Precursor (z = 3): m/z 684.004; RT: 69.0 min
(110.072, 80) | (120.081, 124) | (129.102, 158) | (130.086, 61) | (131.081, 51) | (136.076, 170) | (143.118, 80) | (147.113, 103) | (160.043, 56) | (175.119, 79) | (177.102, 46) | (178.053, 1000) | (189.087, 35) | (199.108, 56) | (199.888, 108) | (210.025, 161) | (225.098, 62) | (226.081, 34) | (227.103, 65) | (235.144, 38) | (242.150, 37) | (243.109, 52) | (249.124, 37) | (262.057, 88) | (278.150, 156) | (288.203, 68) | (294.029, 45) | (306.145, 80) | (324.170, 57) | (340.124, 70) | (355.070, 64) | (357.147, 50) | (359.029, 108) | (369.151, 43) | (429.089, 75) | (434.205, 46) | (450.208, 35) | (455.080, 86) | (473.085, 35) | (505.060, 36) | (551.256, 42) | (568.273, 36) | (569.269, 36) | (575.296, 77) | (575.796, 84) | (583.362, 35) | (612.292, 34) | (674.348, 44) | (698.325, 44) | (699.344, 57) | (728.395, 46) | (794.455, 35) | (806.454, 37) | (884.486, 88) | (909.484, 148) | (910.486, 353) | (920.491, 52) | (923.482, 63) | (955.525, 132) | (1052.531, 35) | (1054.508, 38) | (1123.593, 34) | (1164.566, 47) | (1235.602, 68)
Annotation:
y1 +K: 147.113
y7: 806.454
y8 +N: 920.491
y10 +DE: 1164.566
y11 +A: 1235.602
b3 +[+43.0058]-SHT: 369.151
b5 +VT: 569.269
y1-H2O: 129.102
y1-NH3: 130.086
b4-H2O: 450.208
b5-H2O: 551.256
b6-H2O: 698.325
imm. H: 110.072
imm. F: 120.081
imm. Y: 136.076
Possible peptides:
1. [+43.0058]-SHTVTFVADENGYRPSVK - 0.30
2. another sequence or form - 0.70

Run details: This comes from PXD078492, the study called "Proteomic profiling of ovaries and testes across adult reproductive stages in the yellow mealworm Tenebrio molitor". This sample is of Tenebrio molitor origin. Recorded for this sample: material: ovary; time: 1 days post-eclosion. Enzyme: trypsin. MS2 spectra: HCD, acquired on Q Exactive HF.